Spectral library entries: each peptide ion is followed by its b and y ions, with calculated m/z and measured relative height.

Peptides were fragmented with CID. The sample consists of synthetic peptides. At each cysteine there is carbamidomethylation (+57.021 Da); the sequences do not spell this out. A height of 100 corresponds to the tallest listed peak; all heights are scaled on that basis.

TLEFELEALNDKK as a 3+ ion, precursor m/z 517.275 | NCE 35
215.139 6 b2+
275.208 2 y2+
344.182 1 b3+
603.822 6 y10++
668.343 100 y11++
724.885 5 y12++

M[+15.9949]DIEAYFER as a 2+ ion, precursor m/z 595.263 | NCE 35
175.119 2 y1+
263.070 17 b2+
304.162 7 y2+
376.154 55 b3+
451.230 28 y3+
464.232 2 y7++
505.196 18 b4+
576.233 14 b5+
614.293 40 y4+
685.330 54 y5+
739.297 10 b6+
814.373 100 y6+
886.365 4 b7+
927.457 25 y7+
1015.408 3 b8+
1042.484 4 y8+

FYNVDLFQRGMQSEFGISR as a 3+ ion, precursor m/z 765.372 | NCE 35
262.151 2 y2+
311.139 7 b2+
375.235 1 y3+
425.182 7 b3+
432.257 8 y4+
462.233 1 y8++
524.250 7 b4+
579.325 22 y5+
592.298 3 b9++
620.809 4 b10++
634.314 14 y11++
639.277 4 b5+
686.329 8 b11++
698.344 16 y12++
708.367 7 y6+
750.359 16 b12++
752.361 5 b6+
771.878 13 y13++
793.875 6 b13++
795.400 17 y7+
828.420 19 y14++
858.396 18 b14++
885.933 71 y15++
899.430 4 b7+
923.458 13 y8+
931.930 6 b15++
935.467 25 y16++
960.441 5 b16++
992.489 100 y17++
1016.983 3 b17++
1027.488 3 b8+
1054.499 1 y9+
1060.499 2 b18++
1074.021 6 y18++
1111.520 4 y10+
1371.651 2 b11+

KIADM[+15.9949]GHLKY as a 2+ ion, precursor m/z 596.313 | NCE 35
182.081 2 y1+
242.186 8 b2+
310.176 13 y2+
313.223 5 b3+
382.692 1 y6++
385.187 6 b7++
423.260 6 y3+
428.250 57 b4+
440.205 2 y7++
441.729 8 b8++
475.724 3 y8++
505.776 100 b9++
532.266 8 y9++
560.319 7 y4+
575.286 10 b5+
617.341 5 y5+
632.307 1 b6+
764.376 67 y6+
769.366 25 b7+
879.403 20 y7+
882.450 39 b8+
950.440 34 y8+
1010.545 2 b9+
1063.524 16 y9+

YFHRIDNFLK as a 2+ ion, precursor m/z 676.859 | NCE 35
260.197 9 y2+
311.139 2 b2+
375.213 6 y6++
407.265 6 y3+
448.198 9 b3+
473.730 22 b7++
521.308 80 y4+
547.264 100 b8++
595.327 19 y9++
604.299 66 b4+
636.335 11 y5+
717.383 9 b5+
749.419 11 y6+
832.410 90 b6+
905.520 10 y7+
946.453 17 b7+
1042.579 11 y8+
1093.521 37 b8+
1189.648 3 y9+
1206.605 51 b9+

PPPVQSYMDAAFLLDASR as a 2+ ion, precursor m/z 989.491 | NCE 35
333.188 6 y3+
391.234 2 b4+
448.215 3 y4+
519.293 2 b5+
561.299 4 y5+
606.325 2 b6+
674.383 5 y6+
686.832 2 y12++
730.348 4 y13++
769.388 3 b7+
794.377 2 y14++
821.452 7 y7+
843.911 6 y15++
892.489 14 y8+
900.428 5 b8+
940.964 100 y17++
963.526 25 y9+
1015.455 12 b9+
1078.553 10 y10+
1086.492 2 b10+
1157.530 2 b11+
1209.593 13 y11+
1304.598 2 b12+
1372.657 7 y12+
1417.682 1 b13+
1459.689 11 y13+
1587.747 4 y14+
1645.793 5 b15+
1783.868 9 y16+

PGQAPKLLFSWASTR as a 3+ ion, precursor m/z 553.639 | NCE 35
175.119 1 y1+
276.167 3 y2+
283.140 20 b3+
310.661 5 y5++
346.708 4 b7++
354.177 50 b4+
363.199 30 y3+
403.250 7 b8++
427.711 5 y7++
434.236 78 y4+
451.230 7 b5+
476.784 7 b9++
484.253 1 y8++
520.300 9 b10++
540.795 2 y9++
579.325 6 b6+
604.843 12 y10++
613.340 15 b11++
620.315 44 y5+
648.859 9 b12++
653.369 34 y11++
688.888 31 y12++
692.409 7 b7+
707.347 100 y6+
752.917 19 y13++
781.428 35 y14++
805.493 14 b8+
854.416 26 y7+
952.561 13 b9+
967.500 5 y8+
1039.594 8 b10+
1080.584 2 y9+

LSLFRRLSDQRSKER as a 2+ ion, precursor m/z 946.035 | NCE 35
519.289 3 y4+
617.377 2 b5+
773.478 4 b6+
794.458 28 b13++
803.448 19 y6+
858.979 100 b14++
886.562 2 b7+
889.493 4 y14++
1088.621 20 b9+
1118.591 1 y9+
1372.781 2 b11+
1587.908 2 b13+
1716.950 6 b14+

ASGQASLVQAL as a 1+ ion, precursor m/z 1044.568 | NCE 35
415.194 2 b5+
502.226 1 b6+
543.350 1 y5+
615.310 15 b7+
630.382 3 y6+
701.419 3 y7+
714.378 49 b8+
829.478 2 y8+
842.437 52 b9+
886.499 7 y9+
913.474 100 b10+
973.531 3 y10+

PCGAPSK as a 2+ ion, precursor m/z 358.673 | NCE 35
147.113 16 y1+
230.132 25 y5++
234.145 5 y2+
258.091 47 b2+
310.147 9 y6++
315.112 16 b3+
331.198 20 y3+
386.149 33 b4+
402.235 6 y4+
459.256 100 y5+
483.202 8 b5+
570.234 24 b6+
619.287 59 y6+